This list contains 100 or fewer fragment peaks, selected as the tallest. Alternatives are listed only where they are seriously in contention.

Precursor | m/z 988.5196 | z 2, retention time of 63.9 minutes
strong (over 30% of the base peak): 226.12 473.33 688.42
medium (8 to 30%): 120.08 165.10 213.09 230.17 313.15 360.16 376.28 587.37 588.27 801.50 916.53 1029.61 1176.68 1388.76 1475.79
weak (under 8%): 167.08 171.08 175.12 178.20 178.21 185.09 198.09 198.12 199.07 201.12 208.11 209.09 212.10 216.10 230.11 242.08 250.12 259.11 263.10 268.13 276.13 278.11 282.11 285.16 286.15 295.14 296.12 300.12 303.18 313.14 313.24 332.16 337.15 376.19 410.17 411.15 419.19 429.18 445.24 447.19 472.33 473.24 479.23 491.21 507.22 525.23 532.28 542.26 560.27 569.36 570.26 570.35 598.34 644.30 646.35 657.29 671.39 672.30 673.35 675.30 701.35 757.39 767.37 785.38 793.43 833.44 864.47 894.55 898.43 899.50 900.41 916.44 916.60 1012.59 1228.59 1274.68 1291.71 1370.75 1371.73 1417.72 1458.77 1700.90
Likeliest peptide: FQPQSPDFLDITNPK(+229.16), confident
PTMs: a TMT 6/10/11-plex tag on K15
Theoretical neutral mass: 1975.0254 Da
Precursor error: -0.4 ppm
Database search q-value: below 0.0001
Protein: Ubiquitin recognition factor in ER-associated degradation protein 1 (Ufd1, P70362)
Assigned peaks:
376.28: y_1
473.33: y_2
587.37: y_3
688.42: y_4
801.50: y_5
916.53: y_6
1029.61: y_7
1176.68: y_8
1291.71: y_9
646.35: y_9(2+)
1388.76: y_10
1475.79: y_11
1700.90: y_13
276.13: b_2
569.36: y_3-H2O
570.35: y_3-NH3
671.39: y_4-NH3
899.50: y_6-NH3
1012.59: y_7-NH3
1274.68: y_9-NH3
1370.75: y_10-H2O
1371.73: y_10-NH3
1458.77: y_11-NH3
793.43: y_12-H2O(2+)
259.11: b_2-NH3
167.08: internal SP-H2O
185.09: internal SP
198.09: internal QS-H2O
198.12: internal QP-CO
212.10: internal NP
213.09: internal PD
216.10: internal QS
226.12: internal QP
263.10: internal DF
282.11: internal SPD-H2O
295.14: internal PQS-H2O
300.12: internal SPD
313.15: internal PQS
360.16: internal PDF
376.19: internal DFL
447.19: internal SPDF
473.24: internal PDFL
491.21: internal DFLD
525.23: internal PQSPD
588.27: internal PDFLD
672.30: internal PQSPDF
701.35: internal PDFLDI
120.08: immonium F
230.17: intact tag

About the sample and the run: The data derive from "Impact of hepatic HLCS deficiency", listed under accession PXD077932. Sample species: Mus musculus. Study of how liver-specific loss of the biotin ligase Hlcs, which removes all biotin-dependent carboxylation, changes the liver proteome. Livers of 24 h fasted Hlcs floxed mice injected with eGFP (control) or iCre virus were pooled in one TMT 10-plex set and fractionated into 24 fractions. The sample: run type: fraction series; material: liver; genotype: Hlcs floxed; time: 24 h fasted; tmt mix: eGFP-injected control and iCre-injected Hlcs liver knockout; fraction: 13. Digest: trypsin. Mass spectrometer: Orbitrap Fusion Lumos. Fragmentation method: HCD.